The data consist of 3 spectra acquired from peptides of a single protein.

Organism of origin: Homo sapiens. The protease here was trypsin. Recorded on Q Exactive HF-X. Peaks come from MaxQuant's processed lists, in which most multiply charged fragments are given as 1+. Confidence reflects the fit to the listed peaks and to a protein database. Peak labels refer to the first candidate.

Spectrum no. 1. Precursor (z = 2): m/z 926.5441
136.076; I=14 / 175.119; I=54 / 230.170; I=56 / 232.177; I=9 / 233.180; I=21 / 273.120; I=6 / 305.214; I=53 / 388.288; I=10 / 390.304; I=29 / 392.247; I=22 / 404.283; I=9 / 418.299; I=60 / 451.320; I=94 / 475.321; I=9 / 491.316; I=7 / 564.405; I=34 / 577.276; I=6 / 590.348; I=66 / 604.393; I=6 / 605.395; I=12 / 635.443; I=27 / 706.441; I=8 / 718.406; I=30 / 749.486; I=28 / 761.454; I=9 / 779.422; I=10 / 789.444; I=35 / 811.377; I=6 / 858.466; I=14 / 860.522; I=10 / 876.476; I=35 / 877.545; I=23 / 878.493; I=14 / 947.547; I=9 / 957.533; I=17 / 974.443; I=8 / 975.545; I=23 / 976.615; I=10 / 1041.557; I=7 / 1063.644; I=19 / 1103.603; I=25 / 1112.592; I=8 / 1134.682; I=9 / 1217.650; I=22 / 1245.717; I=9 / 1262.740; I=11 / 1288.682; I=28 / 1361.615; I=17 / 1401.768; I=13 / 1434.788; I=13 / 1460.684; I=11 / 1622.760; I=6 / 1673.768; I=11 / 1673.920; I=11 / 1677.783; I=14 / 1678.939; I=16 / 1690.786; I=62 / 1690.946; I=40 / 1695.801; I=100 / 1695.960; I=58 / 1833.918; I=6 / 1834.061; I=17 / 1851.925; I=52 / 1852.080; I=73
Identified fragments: [(451.320, "y1 +K[TMTpro]"), (564.405, "y2 +L"), (635.443, "y3 +A"), (749.486, "y4 +N"), (877.545, "y5 +Q"), (976.615, "y6 +V"), (1063.644, "y7 +S"), (1134.682, "y8 +A"), (1262.740, "y9 +Q"), (1434.788, "y11 +GD"), (418.299, "b1 +[TMTpro]-I"), (475.321, "b2 +G"), (590.348, "b3 +D"), (718.406, "b4 +Q"), (789.444, "b5 +A"), (876.476, "b6 +S"), (975.545, "b7 +V"), (1103.603, "b8 +Q"), (1217.650, "b9 +N"), (1288.682, "b10 +A"), (1401.768, "b11 +L"), (860.522, "y5-NH3"), (1245.717, "y9-NH3"), (858.466, "b6-H2O"), (957.533, "b7-H2O"), (390.304, "a1"), (761.454, "a5"), (947.547, "a7"), (1852.080, "prec"), (305.214, "intact tag")]
Call: [TMTpro]-IGDQASVQNALK[TMTpro]
Match probability: 0.99

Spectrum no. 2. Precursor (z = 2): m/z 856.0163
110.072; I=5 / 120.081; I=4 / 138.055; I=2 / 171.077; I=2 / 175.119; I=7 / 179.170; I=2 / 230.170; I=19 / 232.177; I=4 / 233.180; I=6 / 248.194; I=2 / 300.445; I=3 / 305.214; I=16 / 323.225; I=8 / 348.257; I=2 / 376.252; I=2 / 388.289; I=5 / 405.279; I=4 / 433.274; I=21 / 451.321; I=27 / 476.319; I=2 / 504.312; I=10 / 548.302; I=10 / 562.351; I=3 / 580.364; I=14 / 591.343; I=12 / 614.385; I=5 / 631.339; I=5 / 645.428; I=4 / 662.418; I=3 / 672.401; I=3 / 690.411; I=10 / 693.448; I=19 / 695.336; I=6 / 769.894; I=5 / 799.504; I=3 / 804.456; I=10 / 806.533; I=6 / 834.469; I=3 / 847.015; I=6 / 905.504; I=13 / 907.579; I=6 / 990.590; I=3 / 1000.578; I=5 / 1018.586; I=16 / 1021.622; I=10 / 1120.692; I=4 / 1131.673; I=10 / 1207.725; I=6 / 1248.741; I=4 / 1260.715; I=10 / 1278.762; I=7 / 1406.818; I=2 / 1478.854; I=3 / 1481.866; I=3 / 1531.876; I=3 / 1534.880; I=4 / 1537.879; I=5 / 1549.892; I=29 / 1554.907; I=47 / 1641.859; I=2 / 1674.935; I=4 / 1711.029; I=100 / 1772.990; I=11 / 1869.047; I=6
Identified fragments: [(451.321, "y1 +K[TMTpro]"), (580.364, "y2 +E"), (693.448, "y3 +I"), (806.533, "y4 +I"), (907.579, "y5 +T"), (1021.622, "y6 +N"), (1120.692, "y7 +V"), (1207.725, "y8 +S"), (1278.762, "y9 +A"), (433.274, "b1 +[TMTpro]-Q"), (504.312, "b2 +A"), (591.343, "b3 +S"), (690.411, "b4 +V"), (804.456, "b5 +N"), (905.504, "b6 +T"), (1018.586, "b7 +I"), (1131.673, "b8 +I"), (1260.715, "b9 +E"), (562.351, "y2-H2O"), (672.401, "b4-H2O"), (1000.578, "b7-H2O"), (405.279, "a1"), (476.319, "a2"), (662.418, "a4"), (990.590, "a7"), (847.015, "prec-H2O++"), (1711.029, "prec"), (305.214, "intact tag")]
Call: [TMTpro]-QASVNTIIEK[TMTpro]
Match probability: 0.99

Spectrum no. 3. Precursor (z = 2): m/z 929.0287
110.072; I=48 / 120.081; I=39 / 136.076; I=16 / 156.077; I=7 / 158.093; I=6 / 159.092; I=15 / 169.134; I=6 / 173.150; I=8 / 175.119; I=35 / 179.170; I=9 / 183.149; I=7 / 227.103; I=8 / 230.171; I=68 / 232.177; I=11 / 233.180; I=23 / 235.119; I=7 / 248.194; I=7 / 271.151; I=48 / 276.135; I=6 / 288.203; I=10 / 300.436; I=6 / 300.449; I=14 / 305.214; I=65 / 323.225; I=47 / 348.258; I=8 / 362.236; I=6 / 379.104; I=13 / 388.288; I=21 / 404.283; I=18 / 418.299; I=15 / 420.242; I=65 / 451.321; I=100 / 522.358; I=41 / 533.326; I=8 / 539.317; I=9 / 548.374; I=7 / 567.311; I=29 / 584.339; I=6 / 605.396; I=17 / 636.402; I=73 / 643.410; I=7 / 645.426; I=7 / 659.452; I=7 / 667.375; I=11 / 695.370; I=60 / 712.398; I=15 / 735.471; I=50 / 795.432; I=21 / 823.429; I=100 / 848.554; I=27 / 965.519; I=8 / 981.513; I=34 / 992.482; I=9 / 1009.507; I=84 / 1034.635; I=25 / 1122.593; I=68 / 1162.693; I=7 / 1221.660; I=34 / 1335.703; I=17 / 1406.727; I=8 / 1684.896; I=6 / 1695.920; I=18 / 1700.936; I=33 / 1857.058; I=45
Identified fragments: [(451.321, "y1 +K[TMTpro]"), (522.358, "y2 +A"), (636.402, "y3 +N"), (735.471, "y4 +V"), (848.554, "y5 +L"), (1034.635, "y6 +W"), (1162.693, "y7 +Q"), (420.242, "b1 +[TMTpro]-D"), (567.311, "b2 +F"), (695.370, "b3 +Q"), (823.429, "b4 +Q"), (1009.507, "b5 +W"), (1122.593, "b6 +L"), (1221.660, "b7 +V"), (1335.703, "b8 +N"), (992.482, "b5-NH3"), (539.317, "a2"), (667.375, "a3"), (795.432, "a4"), (981.513, "a5"), (1857.058, "prec"), (276.135, "internal-FQ"), (120.081, "immonium F"), (159.092, "immonium W"), (305.214, "intact tag")]
Call: [TMTpro]-DFQQWLVNAK[TMTpro]
Match probability: 0.99

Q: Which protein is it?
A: Nesprin-1 (SYNE1, Q8NF91).